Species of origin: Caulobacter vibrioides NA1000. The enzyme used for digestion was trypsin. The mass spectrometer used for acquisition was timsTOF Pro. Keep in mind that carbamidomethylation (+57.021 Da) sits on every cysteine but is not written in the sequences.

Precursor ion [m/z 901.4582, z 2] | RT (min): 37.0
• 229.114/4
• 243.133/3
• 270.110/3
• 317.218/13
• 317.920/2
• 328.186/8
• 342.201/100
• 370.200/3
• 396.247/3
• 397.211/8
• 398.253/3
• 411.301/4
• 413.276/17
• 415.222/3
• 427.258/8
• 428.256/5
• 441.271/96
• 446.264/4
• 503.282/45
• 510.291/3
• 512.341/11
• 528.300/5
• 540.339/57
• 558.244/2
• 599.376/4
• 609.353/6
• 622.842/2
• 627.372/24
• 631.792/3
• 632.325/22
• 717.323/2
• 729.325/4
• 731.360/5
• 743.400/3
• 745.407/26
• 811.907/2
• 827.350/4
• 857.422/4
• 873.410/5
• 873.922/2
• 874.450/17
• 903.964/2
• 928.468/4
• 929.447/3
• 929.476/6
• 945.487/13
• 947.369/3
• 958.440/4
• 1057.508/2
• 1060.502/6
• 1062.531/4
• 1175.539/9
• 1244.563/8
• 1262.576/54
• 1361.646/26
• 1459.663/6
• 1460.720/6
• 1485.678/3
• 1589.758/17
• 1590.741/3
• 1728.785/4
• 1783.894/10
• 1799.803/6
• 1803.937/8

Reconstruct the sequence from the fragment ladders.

Taking the precursor at m/z 901.4582 with its charge of 2+, we get a neutral mass of 1800.902 Da.

Reading from the C-terminal end, the y series starts at water plus a proton (19.018):
y? 317.218: +298.200 = an unassigned stretch
y? 446.264: +129.046 = E
y? 503.282: +57.018 = G
y? 632.325: +129.043 = E
y? 745.407: +113.082 = L/I
y? 874.450: +129.043 = E
y? 945.487: +71.037 = A
y? 1060.502: +115.015 = D
y? 1175.539: +115.037 = D
y? 1262.576: +87.037 = S
y? 1361.646: +99.070 = V
y? 1460.720: +99.074 = V
y? 1589.758: +129.038 = E
Final y -> MH+: 212.15 = tentatively L/I + V, order unknown

b ladder from the N-terminus, baseline proton = 1.007:
b? 342.201: +341.194 = an unassigned stretch
b? 441.271: +99.070 = V
b? 540.339: +99.068 = V
b? 627.372: +87.033 = S
b? 857.422: +230.050 = maybe D + D
b? 928.468: +71.046 = A
b? 1057.508: +129.040 = E

The steps fix <gap 212.15>EVVSDDAELEGE<gap 298.200>, where a mass stands for residues that they leave open. Leu and Ile weigh the same, so both are written L.

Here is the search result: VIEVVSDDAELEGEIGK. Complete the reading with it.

VI accounts for the 212.15 gap (calc. 212.152).
IGK accounts for the 298.200 gap (calc. 298.200).
The whole peptide comes to 1800.899 Da, against 1800.902 measured.

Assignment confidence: 99%
Peak annotations:
b3	342.201
b4	441.271
b5	540.339
y12	1262.576
y5	503.282
y13	1361.646
y7	745.407
b6	627.372
y6	632.325
y15	1589.758
y8	874.450
a4	413.276
y9	945.487
y3	317.218
a5	512.341
y11	1175.539
y12-18	1244.563
internal EVV	328.186
y14	1460.720
b6-18	609.353
y10	1060.502
y4-18	428.256
y4	446.264
a6	599.376
b9	928.468
b8	857.422
internal IE	243.133
y12^2+	631.792
b14	1485.678
b10	1057.508